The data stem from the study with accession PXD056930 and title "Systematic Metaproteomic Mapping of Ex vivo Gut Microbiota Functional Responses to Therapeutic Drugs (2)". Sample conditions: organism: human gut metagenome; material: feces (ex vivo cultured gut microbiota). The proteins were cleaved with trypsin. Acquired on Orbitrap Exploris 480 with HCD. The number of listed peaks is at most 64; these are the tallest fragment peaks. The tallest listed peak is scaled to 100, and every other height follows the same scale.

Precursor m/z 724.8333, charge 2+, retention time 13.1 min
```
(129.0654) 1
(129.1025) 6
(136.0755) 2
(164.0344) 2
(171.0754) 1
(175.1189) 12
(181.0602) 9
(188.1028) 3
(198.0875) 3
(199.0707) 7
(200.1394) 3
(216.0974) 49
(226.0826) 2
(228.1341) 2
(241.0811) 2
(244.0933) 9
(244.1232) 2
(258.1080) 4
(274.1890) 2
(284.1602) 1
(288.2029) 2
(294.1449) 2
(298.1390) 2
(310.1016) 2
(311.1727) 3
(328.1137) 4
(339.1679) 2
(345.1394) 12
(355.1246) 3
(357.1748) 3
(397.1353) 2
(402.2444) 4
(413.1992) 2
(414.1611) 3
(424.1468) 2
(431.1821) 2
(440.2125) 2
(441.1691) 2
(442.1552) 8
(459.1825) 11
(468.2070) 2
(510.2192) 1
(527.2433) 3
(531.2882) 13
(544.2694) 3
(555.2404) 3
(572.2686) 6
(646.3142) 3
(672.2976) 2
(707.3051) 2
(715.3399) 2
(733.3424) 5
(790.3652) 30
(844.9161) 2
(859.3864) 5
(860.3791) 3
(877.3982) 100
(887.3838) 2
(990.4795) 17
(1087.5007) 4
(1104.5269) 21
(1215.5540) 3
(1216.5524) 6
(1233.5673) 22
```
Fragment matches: 175.1189 -> y1 +R; 274.1890 -> y2 +V; 402.2444 -> y3 +Q; 531.2882 -> y4 +E; 646.3142 -> y5 +D; 733.3424 -> y6 +S; 790.3652 -> y7 +G; 877.3982 -> y8 +S; 990.4795 -> y9 +I; 1104.5269 -> y10 +N; 1233.5673 -> y11 +E; 216.0974 -> b2 +SQ; 345.1394 -> b3 +E; 459.1825 -> b4 +N; 572.2686 -> b5 +I; 715.3399 -> y6-H2O; 859.3864 -> y8-H2O; 860.3791 -> y8-NH3; 1087.5007 -> y10-NH3; 1215.5540 -> y11-H2O; 1216.5524 -> y11-NH3; 198.0875 -> b2-H2O; 199.0707 -> b2-NH3; 328.1137 -> b3-NH3; 441.1691 -> b4-H2O; 442.1552 -> b4-NH3; 555.2404 -> b5-NH3; 188.1028 -> a2; 544.2694 -> a5; 200.1394 -> internal NI-CO; 226.0826 -> internal EN-H2O; 228.1341 -> internal NI; 244.0933 -> internal EN; 258.1080 -> internal QE; 339.1679 -> internal ENI-H2O; 357.1748 -> internal ENI
Match: SQENISGSDEQVR
ID confidence: 99%
Close rivals: none found
Modified residues: none | Calculated monoisotopic mass: 1447.6539 Da | Mass error: -1.3 ppm | Matched intensity: 85% | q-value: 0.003 | Termini: one end was not made by the enzyme | Order taken from the database: S1-Q2